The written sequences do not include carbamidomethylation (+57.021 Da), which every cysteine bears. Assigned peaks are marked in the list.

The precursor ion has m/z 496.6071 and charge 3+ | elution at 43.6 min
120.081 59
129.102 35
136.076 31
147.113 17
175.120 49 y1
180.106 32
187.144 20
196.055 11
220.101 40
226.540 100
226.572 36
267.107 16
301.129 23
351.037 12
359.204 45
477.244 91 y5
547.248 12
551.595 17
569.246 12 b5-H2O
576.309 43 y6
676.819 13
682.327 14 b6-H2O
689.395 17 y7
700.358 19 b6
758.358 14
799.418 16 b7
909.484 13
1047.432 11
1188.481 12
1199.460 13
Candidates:
  EKVDDIVLVGGSTR (0.90)
Intensity explained: 31% | Cleavages seen: 5 of 13 | Order not shown by the fragments: E1-I6, G10-T13

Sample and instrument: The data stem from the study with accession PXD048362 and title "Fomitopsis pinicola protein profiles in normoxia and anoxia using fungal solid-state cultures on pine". In terms of species, the sample is from Fomitopsis pinicola. Digestion enzyme: trypsin. Recorded on Orbitrap Exploris 480.